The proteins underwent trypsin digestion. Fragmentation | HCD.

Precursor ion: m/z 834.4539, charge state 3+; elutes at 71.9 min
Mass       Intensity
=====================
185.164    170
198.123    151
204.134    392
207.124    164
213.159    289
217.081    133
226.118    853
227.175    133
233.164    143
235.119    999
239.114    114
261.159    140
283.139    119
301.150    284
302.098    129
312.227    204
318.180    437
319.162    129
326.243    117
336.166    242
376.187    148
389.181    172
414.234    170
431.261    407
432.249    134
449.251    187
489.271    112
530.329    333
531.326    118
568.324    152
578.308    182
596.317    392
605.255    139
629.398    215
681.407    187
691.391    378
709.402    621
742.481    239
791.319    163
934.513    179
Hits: {"PHTLFLPQYTDADFILVVLNGK": "99%"}
Mods: none
Calculated monoisotopic mass: 2500.3366 Da
Explained intensity: 93%
Bond coverage: 12 of 21
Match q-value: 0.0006
Observed mass: 2500.340 Da
Peak identities: 185.164 internal-LV-CO | 198.123 internal-PQ-CO | 204.134 y(2) | 207.124 a(2) | 213.159 internal-LV | 217.081 internal-TD | 226.118 internal-PQ | 227.175 internal-IL | 233.164 internal-LF-CO | 235.119 b(2) | 239.114 internal-HT | 261.159 internal-LF | 301.150 y(3)-NH3 | 302.098 internal-DAD | 312.227 internal-LVV | 318.180 y(3) | 326.243 internal-ILV | 336.166 b(3) | 376.187 internal-DFI | 389.181 internal-PQY | 414.234 y(4)-NH3 | 431.261 y(4) | 449.251 b(4) | 489.271 internal-DFIL | 530.329 y(5) | 568.324 a(5) | 578.308 b(5)-H2O | 596.317 b(5) | 605.255 internal-PQYTD | 629.398 y(6) | 681.407 a(6) | 691.391 b(6)-H2O | 709.402 b(6) | 742.481 y(7) | 934.513 b(8)